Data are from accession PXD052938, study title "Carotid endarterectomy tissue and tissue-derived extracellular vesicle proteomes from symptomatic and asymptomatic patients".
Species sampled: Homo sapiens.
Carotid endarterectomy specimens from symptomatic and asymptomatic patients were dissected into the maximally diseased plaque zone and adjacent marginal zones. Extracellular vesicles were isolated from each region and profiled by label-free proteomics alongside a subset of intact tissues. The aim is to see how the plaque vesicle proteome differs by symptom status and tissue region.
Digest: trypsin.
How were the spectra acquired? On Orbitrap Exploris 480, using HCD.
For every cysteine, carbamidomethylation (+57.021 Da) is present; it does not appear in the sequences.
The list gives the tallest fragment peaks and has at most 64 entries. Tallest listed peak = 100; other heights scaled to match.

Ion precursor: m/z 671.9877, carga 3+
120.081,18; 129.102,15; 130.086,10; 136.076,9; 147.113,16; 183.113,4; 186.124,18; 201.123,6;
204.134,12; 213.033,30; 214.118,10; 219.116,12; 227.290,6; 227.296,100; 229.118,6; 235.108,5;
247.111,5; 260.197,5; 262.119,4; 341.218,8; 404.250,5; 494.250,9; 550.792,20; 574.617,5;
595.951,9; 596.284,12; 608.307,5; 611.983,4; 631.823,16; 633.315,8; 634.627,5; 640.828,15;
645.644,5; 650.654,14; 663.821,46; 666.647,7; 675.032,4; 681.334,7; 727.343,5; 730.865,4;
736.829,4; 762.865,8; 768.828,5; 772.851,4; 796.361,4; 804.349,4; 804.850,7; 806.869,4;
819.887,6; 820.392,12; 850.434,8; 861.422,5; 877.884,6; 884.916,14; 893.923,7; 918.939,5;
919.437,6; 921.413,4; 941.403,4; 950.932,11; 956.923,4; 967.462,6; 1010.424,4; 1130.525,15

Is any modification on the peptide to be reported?
Yes, specifically oxidation on M11.

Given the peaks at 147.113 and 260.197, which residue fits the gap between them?
The step is 113.084; leucine or isoleucine (L/I) has residue mass 113.084 and matches it.

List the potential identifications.
LDFNYHRQEGM[Oxidation]EAFLK (prob. 98%)

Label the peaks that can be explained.
120.081 is imm F, 129.102 is y1-18, 130.086 is y1-17, 136.076 is imm Y, 147.113 is y1, 201.123 is a2, 204.134 is y3^2, 229.118 is b2, 260.197 is y2, 595.951 is y14^3, 596.284 is y14^3+i, 650.654 is prec-64^3, 681.334 is y11^2, 730.865 is y12-64^2, 762.865 is y12^2, 768.828 is b12^2, 804.349 is b13^2, 804.850 is b13^2+i, 819.887 is y13^2, 820.392 is y13^2+i, 877.884 is b14^2, 884.916 is y14-17^2, 918.939 is y15-64^2, 919.437 is y15-64^2+i, 950.932 is y15^2